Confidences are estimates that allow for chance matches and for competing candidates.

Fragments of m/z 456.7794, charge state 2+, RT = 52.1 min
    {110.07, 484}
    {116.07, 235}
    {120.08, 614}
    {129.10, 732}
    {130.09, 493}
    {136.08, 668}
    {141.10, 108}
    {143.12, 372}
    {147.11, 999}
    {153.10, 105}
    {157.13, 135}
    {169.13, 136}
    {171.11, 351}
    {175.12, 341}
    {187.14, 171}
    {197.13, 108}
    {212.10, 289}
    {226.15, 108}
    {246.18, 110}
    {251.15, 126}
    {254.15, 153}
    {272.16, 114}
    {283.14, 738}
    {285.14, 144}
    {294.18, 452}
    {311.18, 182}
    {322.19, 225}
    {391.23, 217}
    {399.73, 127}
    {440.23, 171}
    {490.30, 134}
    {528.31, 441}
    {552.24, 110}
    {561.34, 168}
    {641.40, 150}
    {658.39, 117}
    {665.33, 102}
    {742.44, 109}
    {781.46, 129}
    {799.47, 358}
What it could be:
1. IGTLAPNVK (prob. 99%)
Mods: none
Elemental formula: C41H73N11O12
Error: +0.3 ppm
Matched intensity: 44%
Backbone bonds with an ion: 6 of 8
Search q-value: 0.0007
Taxon: Bombyx mori
Annotation: y(1) (147.11), y(2) (246.18), y(5) (528.31), y(6) (641.40), y(7) (742.44), y(8) (799.47), b(2) (171.11), b(3) (272.16), y(1)-H2O (129.10), y(1)-NH3 (130.09), y(8)-H2O (781.46), y(8)-H2O²⁺ (391.23), b(2)-H2O (153.10), b(3)-H2O (254.15), a(2) (143.12)

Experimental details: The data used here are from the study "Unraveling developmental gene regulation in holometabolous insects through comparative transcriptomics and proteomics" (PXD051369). Sample organism: Bombyx mori. Experimental condition: material: whole animal; time: egg, freshly laid (white); stage: egg. Peptides were produced with trypsin as the protease. The fragmentation method was HCD, and the measurements were made on Orbitrap Exploris 480.